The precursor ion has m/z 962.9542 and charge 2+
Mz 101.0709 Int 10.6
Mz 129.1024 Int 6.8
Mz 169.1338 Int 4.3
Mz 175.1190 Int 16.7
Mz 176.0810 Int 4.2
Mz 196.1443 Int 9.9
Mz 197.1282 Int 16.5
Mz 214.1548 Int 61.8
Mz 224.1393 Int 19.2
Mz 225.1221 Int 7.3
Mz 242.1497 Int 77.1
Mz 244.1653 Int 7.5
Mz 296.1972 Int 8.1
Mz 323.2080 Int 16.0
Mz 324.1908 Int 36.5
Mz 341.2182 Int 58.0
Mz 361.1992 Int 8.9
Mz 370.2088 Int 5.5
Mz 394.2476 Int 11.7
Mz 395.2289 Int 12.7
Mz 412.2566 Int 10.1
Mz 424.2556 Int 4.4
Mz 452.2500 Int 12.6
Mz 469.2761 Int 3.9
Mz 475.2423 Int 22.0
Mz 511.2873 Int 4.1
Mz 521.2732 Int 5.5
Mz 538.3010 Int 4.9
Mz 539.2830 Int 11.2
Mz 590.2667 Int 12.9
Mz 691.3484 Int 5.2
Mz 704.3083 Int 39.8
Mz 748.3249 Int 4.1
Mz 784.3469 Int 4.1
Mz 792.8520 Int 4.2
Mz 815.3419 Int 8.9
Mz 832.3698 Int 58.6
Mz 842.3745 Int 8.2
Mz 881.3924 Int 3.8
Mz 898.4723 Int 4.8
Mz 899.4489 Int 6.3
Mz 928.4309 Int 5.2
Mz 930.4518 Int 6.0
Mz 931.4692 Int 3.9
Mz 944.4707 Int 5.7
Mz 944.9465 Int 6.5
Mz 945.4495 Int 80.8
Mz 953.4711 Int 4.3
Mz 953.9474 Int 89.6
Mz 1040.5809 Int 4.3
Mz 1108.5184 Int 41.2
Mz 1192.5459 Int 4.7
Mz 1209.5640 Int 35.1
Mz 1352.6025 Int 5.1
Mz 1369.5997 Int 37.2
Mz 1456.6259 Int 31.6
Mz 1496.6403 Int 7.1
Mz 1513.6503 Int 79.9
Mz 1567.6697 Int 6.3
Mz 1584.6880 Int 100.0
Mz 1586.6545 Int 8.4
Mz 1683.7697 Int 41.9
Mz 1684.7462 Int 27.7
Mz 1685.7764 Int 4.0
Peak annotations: 175.1190 -> y1; 361.1992 -> y2; 475.2423 -> y3; 590.2667 -> y4; 704.3083 -> y5; 832.3698 -> y6; 945.4495 -> y7; 1108.5184 -> y8; 1209.5640 -> y9; 1369.5997 -> y10; 1456.6259 -> y11; 1513.6503 -> y12; 1584.6880 -> y13; 792.8520 -> y13^2; 1683.7697 -> y14; 842.3745 -> y14^2; 242.1497 -> b2; 341.2182 -> b3; 412.2566 -> b4; 469.2761 -> b5; 815.3419 -> y6-NH3; 928.4309 -> y7-NH3; 1192.5459 -> y9-NH3; 1496.6403 -> y12-NH3; 748.3249 -> y12-H2O^2; 1567.6697 -> y13-NH3; 224.1393 -> b2-H2O; 225.1221 -> b2-NH3; 323.2080 -> b3-H2O; 324.1908 -> b3-NH3; 394.2476 -> b4-H2O; 395.2289 -> b4-NH3; 452.2500 -> b5-NH3; 538.3010 -> b6-H2O; 539.2830 -> b6-NH3; 101.0709 -> a1; 214.1548 -> a2; 953.9474 -> precursor-H2O^2
Rank 1: QLVAGSC[Carbamidomethyl]TYLQNDNWR
Confidence: 99%
PTMs: carbamidomethylation on C7 | Theoretical neutral mass: 1923.8897 Da | Matched intensity: 86% | Backbone bonds with an ion: 14 of 15 | Observed mass: 1923.894 Da | Order not shown by the fragments: Q1-L2

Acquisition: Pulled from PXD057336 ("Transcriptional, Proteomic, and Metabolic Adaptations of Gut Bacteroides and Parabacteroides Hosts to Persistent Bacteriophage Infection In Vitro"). The sample was digested using trypsin. The instrument in this experiment was Orbitrap Exploris 480; ions were fragmented by HCD.